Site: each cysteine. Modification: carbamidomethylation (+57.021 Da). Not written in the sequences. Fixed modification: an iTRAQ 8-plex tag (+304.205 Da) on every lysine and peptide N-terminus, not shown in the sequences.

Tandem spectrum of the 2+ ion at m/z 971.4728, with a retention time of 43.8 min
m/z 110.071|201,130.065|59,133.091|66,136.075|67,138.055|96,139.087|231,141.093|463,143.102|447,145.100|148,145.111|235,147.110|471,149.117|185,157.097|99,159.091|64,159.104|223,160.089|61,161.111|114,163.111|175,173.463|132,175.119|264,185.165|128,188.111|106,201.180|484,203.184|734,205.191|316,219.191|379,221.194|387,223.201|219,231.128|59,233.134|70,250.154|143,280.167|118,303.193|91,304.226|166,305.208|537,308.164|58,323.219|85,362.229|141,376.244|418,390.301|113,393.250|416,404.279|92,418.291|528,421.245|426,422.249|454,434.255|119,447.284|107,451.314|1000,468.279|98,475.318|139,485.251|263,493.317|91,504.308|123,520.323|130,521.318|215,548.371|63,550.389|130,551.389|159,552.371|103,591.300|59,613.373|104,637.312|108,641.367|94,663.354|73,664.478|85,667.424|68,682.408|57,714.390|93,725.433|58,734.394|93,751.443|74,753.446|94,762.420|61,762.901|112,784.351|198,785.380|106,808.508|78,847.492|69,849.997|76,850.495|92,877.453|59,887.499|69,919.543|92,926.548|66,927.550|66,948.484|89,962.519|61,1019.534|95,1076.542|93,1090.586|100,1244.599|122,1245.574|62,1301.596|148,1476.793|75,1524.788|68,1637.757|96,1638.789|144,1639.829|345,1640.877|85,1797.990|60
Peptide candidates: {"AAGHGPFSEPSDFYR": "about even"}
Observed mass: 1940.931 Da
Explained peaks: 376.244 is b1; 175.119 is y1; 485.251 is y3; 110.071 is H immonium; 784.351 is y6; 1301.596 is y11; 504.308 is b3; 447.284 is b2; 613.373 is a4; 641.367 is b4; 136.075 is Y immonium

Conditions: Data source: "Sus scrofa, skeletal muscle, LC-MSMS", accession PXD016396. Sample: Sus scrofa domesticus. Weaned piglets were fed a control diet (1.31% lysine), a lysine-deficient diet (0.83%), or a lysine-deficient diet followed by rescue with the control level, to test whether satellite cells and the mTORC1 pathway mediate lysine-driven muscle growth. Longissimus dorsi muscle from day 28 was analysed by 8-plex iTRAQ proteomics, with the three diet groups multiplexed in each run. Muscle lysed in SDS/urea buffer with PMSF, reduced with TCEP, alkylated with iodoacetamide, trypsin digested, iTRAQ 8-plex labelled, pooled and fractionated; nano-LC-MS/MS on an Orbitrap instrument. Sample details: run type: fraction series; strain: Duroc x Landrace x Large White crossbred; material: longissimus dorsi skeletal muscle; multiplexed diets: control (1.31% lysine), lysine deficiency (0.83% lysine), lysine rescue, pooled reference; fraction: 14. Protease for the digest: trypsin. Fragment spectra were generated by HCD and measured on Orbitrap Fusion.